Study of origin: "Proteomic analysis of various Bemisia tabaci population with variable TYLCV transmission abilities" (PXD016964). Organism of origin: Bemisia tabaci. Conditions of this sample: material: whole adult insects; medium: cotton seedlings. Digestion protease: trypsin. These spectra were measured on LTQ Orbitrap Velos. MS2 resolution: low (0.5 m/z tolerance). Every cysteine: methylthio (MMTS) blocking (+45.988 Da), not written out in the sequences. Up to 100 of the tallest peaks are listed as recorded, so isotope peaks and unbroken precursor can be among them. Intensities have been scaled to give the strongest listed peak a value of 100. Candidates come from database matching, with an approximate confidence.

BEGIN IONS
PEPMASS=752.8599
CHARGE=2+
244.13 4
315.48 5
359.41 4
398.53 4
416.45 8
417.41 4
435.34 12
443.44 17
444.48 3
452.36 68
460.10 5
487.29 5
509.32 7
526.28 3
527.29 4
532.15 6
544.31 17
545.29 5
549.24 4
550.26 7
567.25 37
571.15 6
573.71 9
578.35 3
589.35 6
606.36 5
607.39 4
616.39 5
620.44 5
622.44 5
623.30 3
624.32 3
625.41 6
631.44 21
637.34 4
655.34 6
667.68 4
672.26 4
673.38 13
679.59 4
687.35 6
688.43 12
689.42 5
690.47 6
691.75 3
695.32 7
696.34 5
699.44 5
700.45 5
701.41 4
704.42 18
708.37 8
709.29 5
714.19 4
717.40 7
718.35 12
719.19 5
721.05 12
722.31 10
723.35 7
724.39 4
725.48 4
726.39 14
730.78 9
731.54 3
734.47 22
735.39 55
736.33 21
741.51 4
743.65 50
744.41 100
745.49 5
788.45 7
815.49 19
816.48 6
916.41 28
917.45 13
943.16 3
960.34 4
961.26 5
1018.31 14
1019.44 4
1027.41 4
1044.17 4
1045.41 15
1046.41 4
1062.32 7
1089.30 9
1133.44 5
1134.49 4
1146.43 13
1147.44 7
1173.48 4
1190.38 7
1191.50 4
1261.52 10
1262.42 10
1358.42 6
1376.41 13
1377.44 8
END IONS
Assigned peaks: b2 at 244.13 | y4 at 443.44 | y4 isotope at 444.48 | b4 at 460.10 | y5-18 at 526.28 | y5-17 at 527.29 | y5 at 544.31 | y5 isotope at 545.29 | b5-18 at 571.15 | y11^2+ at 573.71 | b5 at 589.35 | y12^2+ at 631.44 | y6-18 at 655.34 | b6-18 at 672.26 | y6 at 673.38 | y7-18 at 726.39 | precursor-18^2+ at 743.65 | y7 at 744.41 | y7 isotope at 745.49 | y8 at 815.49 | y8 isotope at 816.48 | y9 at 916.41 | y9 isotope at 917.45 | b9 at 961.26 | y10-18 at 1027.41 | y10 or b10-17 at 1045.41 | b10 at 1062.32 | y11 at 1146.43 | y11 isotope at 1147.44 | y12 at 1261.52 | y12 isotope at 1262.42
Putative peptide: NEDTETAAETPAKK, secure
Mods: none | Calculated monoisotopic mass: 1503.7053 Da | Mass error: -0.0 ppm | Intensity explained: 42% | Bonds covered: 9 of 13 | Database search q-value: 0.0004 | Measured neutral mass: 1503.705 Da | Order not fixed by the main ion series: N1-E2, P11-K14